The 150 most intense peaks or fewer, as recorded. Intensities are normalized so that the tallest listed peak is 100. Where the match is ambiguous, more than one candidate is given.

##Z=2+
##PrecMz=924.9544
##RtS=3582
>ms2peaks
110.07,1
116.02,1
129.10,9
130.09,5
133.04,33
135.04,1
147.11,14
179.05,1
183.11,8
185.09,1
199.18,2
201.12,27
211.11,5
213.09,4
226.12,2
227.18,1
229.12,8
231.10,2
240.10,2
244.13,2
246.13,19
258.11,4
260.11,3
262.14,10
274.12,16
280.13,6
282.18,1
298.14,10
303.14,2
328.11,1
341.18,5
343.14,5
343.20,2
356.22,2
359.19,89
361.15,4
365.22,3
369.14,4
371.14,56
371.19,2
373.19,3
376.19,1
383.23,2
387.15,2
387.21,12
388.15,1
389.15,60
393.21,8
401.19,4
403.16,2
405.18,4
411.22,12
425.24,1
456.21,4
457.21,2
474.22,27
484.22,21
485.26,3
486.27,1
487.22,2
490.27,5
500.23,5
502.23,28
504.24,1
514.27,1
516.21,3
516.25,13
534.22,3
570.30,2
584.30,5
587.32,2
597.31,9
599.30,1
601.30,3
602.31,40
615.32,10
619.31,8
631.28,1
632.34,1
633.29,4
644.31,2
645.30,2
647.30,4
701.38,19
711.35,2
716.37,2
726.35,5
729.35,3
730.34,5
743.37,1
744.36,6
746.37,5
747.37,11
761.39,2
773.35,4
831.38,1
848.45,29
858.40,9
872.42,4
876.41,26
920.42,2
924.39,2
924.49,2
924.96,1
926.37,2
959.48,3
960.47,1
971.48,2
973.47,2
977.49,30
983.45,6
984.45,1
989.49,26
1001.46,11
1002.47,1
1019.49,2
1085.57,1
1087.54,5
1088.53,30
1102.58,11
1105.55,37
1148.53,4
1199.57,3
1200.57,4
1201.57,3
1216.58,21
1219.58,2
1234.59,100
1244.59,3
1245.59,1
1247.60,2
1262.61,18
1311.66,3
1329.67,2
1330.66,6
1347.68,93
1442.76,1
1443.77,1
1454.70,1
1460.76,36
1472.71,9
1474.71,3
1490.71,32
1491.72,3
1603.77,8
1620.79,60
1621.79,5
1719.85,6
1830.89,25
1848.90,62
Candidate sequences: {"EVC(cam)LLEQEFVKDPDK": "confident, 99%"}
Molecular formula: C81H129N19O28S; Calculated mass: 1847.8975 Da; Mass error: -1.8 ppm; Share of listed intensity explained: 80%; Bond coverage: 14 of 14; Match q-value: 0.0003; Precursor neutral mass: 1847.894 Da
Explained peaks: y1-H2O (129.10), y1-NH3 (130.09), imm(C(cam)) (133.04), y1 (147.11), internal DP-CO (185.09), internal LL-CO (199.18), a2 (201.12), b2-H2O (211.11), internal DP (213.09), internal LL (227.18), b2 (229.12), internal EQ-H2O (240.10), y2-H2O (244.13), internal C(cam)L-CO (246.13), internal EQ (258.11), internal VC(cam) (260.11), y2 (262.14), internal C(cam)L (274.12), internal DPD (328.11), y3-H2O (341.18), internal VKD (343.20), internal LLE (356.22), y3 (359.19), a3 (361.15), internal EQE-H2O (369.14), b3-H2O (371.14), internal LEQ (371.19), internal VC(cam)L (373.19), internal EFV (376.19), internal EQE (387.15), internal C(cam)LL (387.21), b3 (389.15), internal QEF (405.18), y4-H2O (456.21), y4-H2O 13C (457.21), y4 (474.22), b4-H2O (484.22), internal VC(cam)LL (486.27), internal FVKD (490.27), internal LEQE (500.23), b4 (502.23), internal QEFV (504.24), internal C(cam)LLE (516.25), internal EQEF (534.22), y5-H2O (584.30), a5 (587.32), b5-H2O (597.31), y5 (602.31), b5 (615.32), y6 (701.38), a6 (716.37), b6-H2O (726.35), b6 (744.36), y7 (848.45), b7 (872.42), precursor++ (924.96), y8-H2O (959.48), y8 (977.49), b8-H2O (983.45), b8-H2O 13C (984.45), b8 (1001.46), b8 13C (1002.47), y9-H2O (1087.54), y9-NH3 (1088.53), y9 (1105.55), b9 (1148.53), y10-H2O (1216.58), y10 (1234.59), b10 (1247.60), y11-H2O (1329.67), y11-NH3 (1330.66), y11 (1347.68), y12-H2O (1442.76), y12-H2O 13C (1443.77), y12 (1460.76), b12-H2O (1472.71), b12 (1490.71), b12 13C (1491.72), y13-NH3 (1603.77), y13 (1620.79), y13 13C (1621.79), y14 (1719.85), precursor (1848.90)

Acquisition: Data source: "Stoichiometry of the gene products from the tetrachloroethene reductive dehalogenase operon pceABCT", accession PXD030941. Cleaved with trypsin. Spectra were acquired on Orbitrap Exploris 480.